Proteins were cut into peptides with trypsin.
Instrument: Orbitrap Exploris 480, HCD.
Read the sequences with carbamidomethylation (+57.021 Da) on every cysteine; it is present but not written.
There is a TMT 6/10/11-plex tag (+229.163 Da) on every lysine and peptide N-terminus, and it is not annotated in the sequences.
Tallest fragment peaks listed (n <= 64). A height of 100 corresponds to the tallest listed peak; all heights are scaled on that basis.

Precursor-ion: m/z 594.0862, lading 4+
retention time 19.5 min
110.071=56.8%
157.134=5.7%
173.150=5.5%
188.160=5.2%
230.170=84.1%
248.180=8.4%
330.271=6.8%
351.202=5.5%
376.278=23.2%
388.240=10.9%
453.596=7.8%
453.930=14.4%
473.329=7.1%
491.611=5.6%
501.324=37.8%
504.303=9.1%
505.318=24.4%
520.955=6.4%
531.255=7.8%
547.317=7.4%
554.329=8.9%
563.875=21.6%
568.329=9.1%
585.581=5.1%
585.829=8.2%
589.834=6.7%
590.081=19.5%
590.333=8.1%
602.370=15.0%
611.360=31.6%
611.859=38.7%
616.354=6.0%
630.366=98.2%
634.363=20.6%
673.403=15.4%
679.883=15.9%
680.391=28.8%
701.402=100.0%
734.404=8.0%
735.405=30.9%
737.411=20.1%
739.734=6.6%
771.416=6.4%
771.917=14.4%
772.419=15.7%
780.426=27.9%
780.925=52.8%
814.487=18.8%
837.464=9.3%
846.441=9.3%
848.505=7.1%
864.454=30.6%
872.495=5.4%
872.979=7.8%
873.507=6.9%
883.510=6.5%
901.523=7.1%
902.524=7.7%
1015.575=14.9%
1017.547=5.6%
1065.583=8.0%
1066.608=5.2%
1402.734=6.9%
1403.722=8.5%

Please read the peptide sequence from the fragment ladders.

The precursor's neutral mass is 2372.316 Da, given m/z 594.0862 and charge 4+.

Reading the y ions from the C-terminus, with water plus a proton (19.018) as the start:
y1 376.278: +357.260 = K(+229.16)
y2 505.318: +129.040 = E
y3 634.363: +129.045 = E
y4 735.405: +101.042 = T
y5 864.454: +129.049 = E
Final y -> MH+: 1508.87 = residues left unassigned

b series, read from the N-terminus, beginning at a proton (1.007):
b2 388.240: +387.233 = maybe A + S, or G + T, after taking off the terminal +229.16; order not shown
b3 501.324: +113.084 = L/I
b4 630.366: +129.042 = E
b5 701.402: +71.036 = A
b6 814.487: +113.085 = L/I
b7 901.523: +87.036 = S
b8 1015.575: +114.052 = N

Between the cleavages of b 1015.575 and y 864.454, by the precursor mass: 494.30 = maybe H + K(+229.16); order not shown

From these steps alone: (387.233 Da)LEALSN(494.30 Da)ETEEK. I and L are not distinguished.

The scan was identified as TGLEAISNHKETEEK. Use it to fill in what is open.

[+229.1629]-TG accounts for the 387.233 gap (calc. 387.232).
HK[+229.1629] accounts for the 494.30 gap (calc. 494.317).
The peptide's calculated mass is 2372.316 Da.

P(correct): 99%
Fragment assignments:
376.28,y1
505.32,y2
634.36,y3
735.41,y4
864.45,y5
611.36,y6 2+
679.88,y7 2+
453.60,y7 3+
491.61,y8 3+
780.43,y9 2+
872.50,y11 2+
388.24,b2
501.32,b3
630.37,b4
701.40,b5
814.49,b6
901.52,b7
1015.58,b8
616.35,y3-H2O
846.44,y5-H2O
771.42,y9-H2O 2+
771.92,y9-NH3 2+
883.51,b7-H2O
473.33,a3
602.37,a4
589.83,precursor-NH3 4+
110.07,imm(H)
230.17,cleaved tag
611.86,y6 2+ 13C
772.42,y9-NH3 2+ 13C
902.52,b7 13C